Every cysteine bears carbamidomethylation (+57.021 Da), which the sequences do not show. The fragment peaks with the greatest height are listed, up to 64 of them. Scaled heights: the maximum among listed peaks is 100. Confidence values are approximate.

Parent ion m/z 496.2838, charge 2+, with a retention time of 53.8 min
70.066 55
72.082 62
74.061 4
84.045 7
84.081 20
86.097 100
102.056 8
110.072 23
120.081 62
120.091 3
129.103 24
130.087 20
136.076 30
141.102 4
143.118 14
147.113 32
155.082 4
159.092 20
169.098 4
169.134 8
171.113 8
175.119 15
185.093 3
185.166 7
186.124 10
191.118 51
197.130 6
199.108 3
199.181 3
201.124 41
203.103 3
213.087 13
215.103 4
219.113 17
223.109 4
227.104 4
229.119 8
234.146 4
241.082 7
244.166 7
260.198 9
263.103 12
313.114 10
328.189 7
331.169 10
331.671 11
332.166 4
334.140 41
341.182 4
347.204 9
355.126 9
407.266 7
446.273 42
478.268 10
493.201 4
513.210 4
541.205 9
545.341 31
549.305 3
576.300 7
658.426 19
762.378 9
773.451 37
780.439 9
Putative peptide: AFDLVVATR
Estimated probability: 99%
Could also be: n/a
Modified residues: none
Theoretical neutral mass: 990.5498 Da
Precursor error: +3.2 ppm
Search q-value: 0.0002
Organism: Drosophila melanogaster
Measured neutral mass: 990.553 Da
Residues whose order the peaks leave open: A1-F2, A7-T8
Assigned peaks: 72.08: imm V | 74.06: imm T | 86.10: imm L/I | 120.08: imm F | 143.12: internal-VA-CO | 171.11: internal-VA | 175.12: y1 | 191.12: a2 | 201.12: internal-DL-CO | 219.11: b2 | 229.12: internal-DL | 263.10: internal-FD | 328.19: internal-DLV | 334.14: b3 | 347.20: y3 | 446.27: y4 | 545.34: y5 | 658.43: y6 | 773.45: y7

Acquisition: Sample organism: Drosophila melanogaster. The sample: material: flight muscle. Proteolytic enzyme: trypsin. How were the spectra acquired? On Q Exactive HF, using HCD.